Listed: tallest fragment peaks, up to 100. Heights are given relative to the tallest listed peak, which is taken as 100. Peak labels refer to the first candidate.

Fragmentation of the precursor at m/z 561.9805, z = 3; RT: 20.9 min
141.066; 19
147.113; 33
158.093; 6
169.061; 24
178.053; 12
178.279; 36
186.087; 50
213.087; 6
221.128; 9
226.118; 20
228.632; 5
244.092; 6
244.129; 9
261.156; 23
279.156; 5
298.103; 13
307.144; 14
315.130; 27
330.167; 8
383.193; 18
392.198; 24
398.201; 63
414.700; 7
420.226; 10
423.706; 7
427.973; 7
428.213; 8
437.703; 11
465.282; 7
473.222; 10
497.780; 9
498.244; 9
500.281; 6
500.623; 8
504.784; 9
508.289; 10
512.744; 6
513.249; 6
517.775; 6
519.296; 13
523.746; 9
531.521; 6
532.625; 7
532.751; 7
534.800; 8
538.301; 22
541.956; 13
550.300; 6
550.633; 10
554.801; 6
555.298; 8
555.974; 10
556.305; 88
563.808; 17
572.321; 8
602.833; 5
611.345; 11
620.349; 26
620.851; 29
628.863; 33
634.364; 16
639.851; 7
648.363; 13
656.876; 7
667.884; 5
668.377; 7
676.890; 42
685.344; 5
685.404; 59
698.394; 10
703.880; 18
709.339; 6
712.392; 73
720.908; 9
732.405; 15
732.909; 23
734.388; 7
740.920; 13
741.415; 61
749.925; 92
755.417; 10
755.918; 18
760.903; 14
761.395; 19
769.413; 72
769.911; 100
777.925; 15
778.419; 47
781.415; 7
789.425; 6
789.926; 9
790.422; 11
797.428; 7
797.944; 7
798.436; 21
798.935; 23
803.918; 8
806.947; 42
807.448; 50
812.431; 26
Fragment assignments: {"147.113": "y1", "261.156": "y2", "508.289": "y8++", "572.321": "y9++", "628.863": "y10++", "685.404": "y11++", "749.925": "y12++", "806.947": "y13++", "538.301": "y13+++", "186.087": "b2", "315.130": "b3", "428.213": "b4", "534.800": "b9++", "648.363": "b11++", "712.392": "b12++", "769.413": "b13++", "244.129": "y2-NH3", "755.417": "y6-NH3", "563.808": "y9-NH3++", "620.349": "y10-NH3++", "676.890": "y11-NH3++", "740.920": "y12-H2O++", "741.415": "y12-NH3++", "797.944": "y13-H2O++", "798.436": "y13-NH3++", "169.061": "b2-NH3", "298.103": "b3-NH3", "807.448": "b7-H2O", "639.851": "b11-NH3++", "703.880": "b12-NH3++", "760.903": "b13-NH3++", "158.093": "a2", "555.974": "prec-H2O+++", "556.305": "prec-NH3+++", "244.092": "int NE", "620.851": "y10-NH3++ iso1", "769.911": "b13++ iso1", "798.935": "y13-NH3++ iso1"}
Likeliest peptide: ANELLQRSRQVQNK
Match confidence: 99%
Other candidates: -
Molecular formula: C69H122N26O23 | Monoisotopic mass: 1682.9176 Da | Precursor error: +1.2 ppm | Explained intensity: 61% | Cleavages seen: 10 of 13 | Protein: Nuclear pore complex protein Nup155 (NUP155, O75694) | Residues whose order the peaks leave open: R7-R9, Q10-V11

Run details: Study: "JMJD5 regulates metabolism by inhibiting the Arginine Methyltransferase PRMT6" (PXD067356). The study covers Homo sapiens and Mus musculus. The sample: genotype: JMJD5 wild type. Protease used: trypsin. The fragmentation method was HCD, and the measurements were made on Orbitrap Fusion Lumos.